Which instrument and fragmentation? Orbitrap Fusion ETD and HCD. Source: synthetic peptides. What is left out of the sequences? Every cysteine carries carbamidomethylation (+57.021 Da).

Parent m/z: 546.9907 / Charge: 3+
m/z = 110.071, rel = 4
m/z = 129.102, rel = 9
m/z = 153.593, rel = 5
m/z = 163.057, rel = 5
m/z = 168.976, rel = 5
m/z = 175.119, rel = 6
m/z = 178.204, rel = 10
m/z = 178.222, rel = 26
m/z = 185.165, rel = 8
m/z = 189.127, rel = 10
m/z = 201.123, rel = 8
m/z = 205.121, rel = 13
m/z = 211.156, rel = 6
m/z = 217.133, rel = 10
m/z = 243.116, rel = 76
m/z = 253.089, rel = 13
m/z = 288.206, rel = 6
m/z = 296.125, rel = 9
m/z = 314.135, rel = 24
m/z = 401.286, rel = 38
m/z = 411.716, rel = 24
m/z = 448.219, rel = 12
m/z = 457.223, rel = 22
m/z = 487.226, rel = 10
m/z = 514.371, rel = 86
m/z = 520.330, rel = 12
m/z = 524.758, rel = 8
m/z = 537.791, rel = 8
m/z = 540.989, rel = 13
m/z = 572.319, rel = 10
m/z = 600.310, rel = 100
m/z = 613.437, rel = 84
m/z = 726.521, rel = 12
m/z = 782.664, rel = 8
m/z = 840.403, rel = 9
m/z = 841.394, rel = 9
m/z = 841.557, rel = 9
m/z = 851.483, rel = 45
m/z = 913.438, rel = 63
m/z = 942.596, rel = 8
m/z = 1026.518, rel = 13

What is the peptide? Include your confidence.
NRDTLPTDIVLLLR 0.99

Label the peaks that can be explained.
175.119 y1; 288.206 y2; 296.125 int. PTD-H2O; 314.135 int. PTD; 401.286 y3; 448.219 b8-H2O 2+; 457.223 b8 2+; 487.226 b4; 514.371 y4; 520.330 y9 2+; 540.989 precursor-H2O 3+; 572.319 a5; 600.310 b5; 613.437 y5; 726.521 y6; 841.557 y7; 913.438 b8; 942.596 y8; 1026.518 b9